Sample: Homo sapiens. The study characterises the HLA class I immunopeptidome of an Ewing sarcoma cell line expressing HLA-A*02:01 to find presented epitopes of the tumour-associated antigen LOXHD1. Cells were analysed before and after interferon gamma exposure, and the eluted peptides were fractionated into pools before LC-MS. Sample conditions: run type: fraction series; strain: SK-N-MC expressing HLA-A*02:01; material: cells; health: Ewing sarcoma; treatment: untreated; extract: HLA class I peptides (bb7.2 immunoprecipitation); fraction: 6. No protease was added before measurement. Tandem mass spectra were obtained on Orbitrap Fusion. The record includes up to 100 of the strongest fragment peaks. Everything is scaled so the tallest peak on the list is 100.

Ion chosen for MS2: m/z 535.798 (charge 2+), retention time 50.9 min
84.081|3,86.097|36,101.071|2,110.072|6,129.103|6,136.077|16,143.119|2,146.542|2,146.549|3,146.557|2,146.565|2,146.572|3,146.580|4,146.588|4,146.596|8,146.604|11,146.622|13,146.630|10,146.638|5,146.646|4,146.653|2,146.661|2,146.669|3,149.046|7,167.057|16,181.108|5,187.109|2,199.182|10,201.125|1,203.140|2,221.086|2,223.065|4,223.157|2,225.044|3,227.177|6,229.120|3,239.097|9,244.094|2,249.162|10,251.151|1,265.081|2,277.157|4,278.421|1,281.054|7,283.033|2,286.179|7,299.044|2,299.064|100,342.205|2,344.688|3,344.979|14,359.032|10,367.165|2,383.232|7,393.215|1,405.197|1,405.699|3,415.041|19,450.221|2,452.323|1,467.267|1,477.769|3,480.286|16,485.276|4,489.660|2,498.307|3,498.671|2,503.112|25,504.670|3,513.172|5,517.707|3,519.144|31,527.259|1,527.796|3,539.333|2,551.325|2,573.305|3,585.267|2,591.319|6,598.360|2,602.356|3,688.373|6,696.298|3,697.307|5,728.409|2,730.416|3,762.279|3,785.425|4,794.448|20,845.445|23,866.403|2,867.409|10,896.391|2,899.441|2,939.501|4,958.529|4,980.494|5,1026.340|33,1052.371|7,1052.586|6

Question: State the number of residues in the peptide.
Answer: 10 residues in total.

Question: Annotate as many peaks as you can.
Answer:
mz,ion
286.18,y3
383.23,y4
480.29,y5
551.33,y6
794.45,y8
277.16,b2
591.32,b5
688.37,b6
344.69,b6²⁺
785.43,b7
393.22,b7²⁺
939.50,b9
573.31,b5-H2O
249.16,a2
84.08,imm(K-NH3)
86.10,imm(L/I)
136.08,imm(Y)

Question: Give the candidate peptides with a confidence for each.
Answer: YLDKAPPPGL
Confidence: secure, 99%
Probable second peptide in the scan: ILDQKINEV [z=2] - b2 227.18, b3 342.21, b5 598.36, y5 602.36, y6 730.42, y7 845.45, y8 958.53